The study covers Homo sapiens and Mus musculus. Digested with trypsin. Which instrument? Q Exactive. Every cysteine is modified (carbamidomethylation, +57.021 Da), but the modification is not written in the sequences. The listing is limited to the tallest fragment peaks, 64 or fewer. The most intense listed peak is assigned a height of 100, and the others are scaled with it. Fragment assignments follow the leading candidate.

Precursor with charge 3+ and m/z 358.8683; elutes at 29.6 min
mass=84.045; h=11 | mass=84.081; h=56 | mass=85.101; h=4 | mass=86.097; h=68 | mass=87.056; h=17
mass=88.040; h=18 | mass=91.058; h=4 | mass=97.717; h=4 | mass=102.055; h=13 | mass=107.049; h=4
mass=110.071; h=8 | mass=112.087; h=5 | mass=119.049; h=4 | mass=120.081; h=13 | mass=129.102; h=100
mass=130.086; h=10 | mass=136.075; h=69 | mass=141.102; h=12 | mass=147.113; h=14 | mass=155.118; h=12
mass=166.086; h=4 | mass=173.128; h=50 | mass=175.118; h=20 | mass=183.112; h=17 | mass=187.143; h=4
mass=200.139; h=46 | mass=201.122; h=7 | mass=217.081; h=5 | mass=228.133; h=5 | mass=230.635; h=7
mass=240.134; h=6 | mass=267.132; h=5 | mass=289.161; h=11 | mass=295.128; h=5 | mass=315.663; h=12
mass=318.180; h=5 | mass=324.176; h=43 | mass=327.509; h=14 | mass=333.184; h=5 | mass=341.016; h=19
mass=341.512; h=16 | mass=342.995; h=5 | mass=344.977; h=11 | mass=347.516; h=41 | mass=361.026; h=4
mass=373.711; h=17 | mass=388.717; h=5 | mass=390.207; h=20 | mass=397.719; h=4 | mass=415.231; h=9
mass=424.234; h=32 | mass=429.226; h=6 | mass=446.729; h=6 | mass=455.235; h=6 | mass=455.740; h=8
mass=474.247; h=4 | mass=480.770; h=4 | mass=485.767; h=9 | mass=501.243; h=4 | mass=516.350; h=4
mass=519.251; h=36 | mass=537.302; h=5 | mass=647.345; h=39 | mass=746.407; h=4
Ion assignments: 175.118 (y1) | 289.161 (y2) | 390.207 (y3) | 519.251 (y4) | 647.345 (y5) | 324.176 (y5++) | 746.407 (y6) | 373.711 (y6++) | 424.234 (y7++) | 228.133 (b2) | 501.243 (y4-H2O) | 315.663 (y5-NH3++) | 415.231 (y7-H2O++) | 87.056 (a1) | 200.139 (a2) | 84.045 (Imm-E-H2O) | 84.081 (Imm-K-NH3) | 86.097 (Imm-L/I) | 102.055 (Imm-E) | 112.087 (Imm-R-NH3)
Candidate peptides:
1) NLTVKETNR - 0.99
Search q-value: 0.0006; Observed mass: 1073.583 Da